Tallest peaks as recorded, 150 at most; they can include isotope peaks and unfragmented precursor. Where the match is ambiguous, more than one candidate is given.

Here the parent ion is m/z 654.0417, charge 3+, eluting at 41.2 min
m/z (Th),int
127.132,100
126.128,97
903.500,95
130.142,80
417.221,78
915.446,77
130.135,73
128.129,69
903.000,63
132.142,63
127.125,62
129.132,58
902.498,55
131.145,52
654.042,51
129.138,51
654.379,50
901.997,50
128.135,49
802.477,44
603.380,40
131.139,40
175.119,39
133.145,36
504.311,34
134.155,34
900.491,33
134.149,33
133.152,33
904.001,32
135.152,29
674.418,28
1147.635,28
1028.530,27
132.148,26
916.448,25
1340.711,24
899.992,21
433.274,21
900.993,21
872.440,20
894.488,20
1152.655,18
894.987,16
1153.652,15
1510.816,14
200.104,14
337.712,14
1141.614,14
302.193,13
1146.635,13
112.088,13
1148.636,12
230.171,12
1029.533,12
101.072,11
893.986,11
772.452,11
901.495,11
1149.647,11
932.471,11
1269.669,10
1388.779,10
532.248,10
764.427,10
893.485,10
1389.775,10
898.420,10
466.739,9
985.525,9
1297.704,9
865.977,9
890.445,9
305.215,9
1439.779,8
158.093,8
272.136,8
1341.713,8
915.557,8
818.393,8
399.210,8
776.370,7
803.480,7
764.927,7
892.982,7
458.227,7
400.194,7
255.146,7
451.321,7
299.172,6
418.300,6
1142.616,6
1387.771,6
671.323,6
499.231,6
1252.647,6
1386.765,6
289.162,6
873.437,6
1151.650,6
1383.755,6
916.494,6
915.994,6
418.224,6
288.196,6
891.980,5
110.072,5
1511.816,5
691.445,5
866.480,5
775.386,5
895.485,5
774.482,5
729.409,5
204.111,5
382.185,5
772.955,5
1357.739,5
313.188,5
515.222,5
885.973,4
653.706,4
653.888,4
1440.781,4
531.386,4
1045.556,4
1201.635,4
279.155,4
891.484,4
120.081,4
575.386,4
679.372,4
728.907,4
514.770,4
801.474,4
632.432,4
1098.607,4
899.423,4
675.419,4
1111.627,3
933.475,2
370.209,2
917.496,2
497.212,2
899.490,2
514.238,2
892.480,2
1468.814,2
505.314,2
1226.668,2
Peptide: [+304.2071]-QAVAQILPFRDQNR (confidence 0.99)
Molecular formula: C80[13C]7H143N25[15N]2O24; Precursor error: +2.9 ppm; Matched intensity: 69%; Bond coverage: 11 of 13; Protein match: GDH/6PGL endoplasmic bifunctional protein (H6pd, Q8CFX1); Measured neutral mass: 1959.103 Da; Order not fixed by the main ion series: P8-R10
Marked peaks: {"127.13": "tag reporter", "126.13": "tag reporter", "130.14": "tag reporter", "417.22": "y3", "915.45": "y7-NH3", "130.14": "tag reporter", "128.13": "tag reporter", "132.14": "tag reporter", "127.13": "tag reporter", "129.13": "tag reporter", "131.15": "tag reporter", "654.04": "p(3+)", "129.14": "tag reporter", "654.38": "p(3+)+i", "128.14": "tag reporter", "802.48": "b5", "603.38": "b3", "131.14": "tag reporter", "175.12": "y1", "133.15": "tag reporter", "504.31": "b2", "134.16": "tag reporter", "134.15": "tag reporter", "133.15": "tag reporter", "135.15": "tag reporter", "674.42": "b4", "1028.53": "y8-NH3", "132.15": "tag reporter", "916.45": "y7-NH3+i", "1340.71": "y11-NH3", "433.27": "b1", "1510.82": "y13-NH3", "200.10": "AQ internal", "1141.61": "y9-NH3", "112.09": "R-NH3 immonium", "1029.53": "y8-NH3+i", "101.07": "Q immonium", "772.45": "b11(2+)", "932.47": "y7", "1269.67": "y10-NH3", "532.25": "y4", "764.43": "y13(2+)", "466.74": "y7(2+)", "305.22": "whole tag", "1439.78": "y12-NH3", "158.09": "y1-NH3", "272.14": "y2-NH3", "1341.71": "y11-NH3+i", "915.56": "b6", "818.39": "y6-NH3", "399.21": "y3-H2O", "803.48": "b5+i", "764.93": "y13(2+)+i", "458.23": "y7-NH3(2+)", "400.19": "y3-NH3", "299.17": "VAQ internal", "1142.62": "y9-NH3+i", "671.32": "y5-NH3", "289.16": "y2", "418.22": "y3+i", "1511.82": "y13-NH3+i", "774.48": "a5", "729.41": "y12(2+)+i", "772.96": "b11(2+)+i", "1357.74": "y11", "313.19": "AQI internal", "515.22": "y4-NH3", "1440.78": "y12-NH3+i", "1045.56": "y8", "120.08": "F immonium", "575.39": "a3", "679.37": "y11(2+)", "728.91": "y12(2+)", "514.77": "y8-NH3(2+)", "675.42": "b4+i", "933.48": "y7+i", "370.21": "AVAQ internal", "514.24": "y4-H2O", "505.31": "b2+i"}

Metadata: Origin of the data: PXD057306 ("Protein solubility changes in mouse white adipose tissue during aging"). The specimen is from Mus musculus. The study examines how protein solubility (the insoluble proteome) changes in mouse white adipose tissue with aging. Soluble and insoluble tissue fractions were labeled with 18-plex TMT, pooled into one mix, and analyzed as a series of basic pH reverse phase fractions. Recorded for this sample: run type: fraction series; material: white adipose tissue; fraction: basic pH reverse phase fraction 40. Digestion protease: trypsin. Spectra were recorded on Q Exactive HF using HCD fragmentation.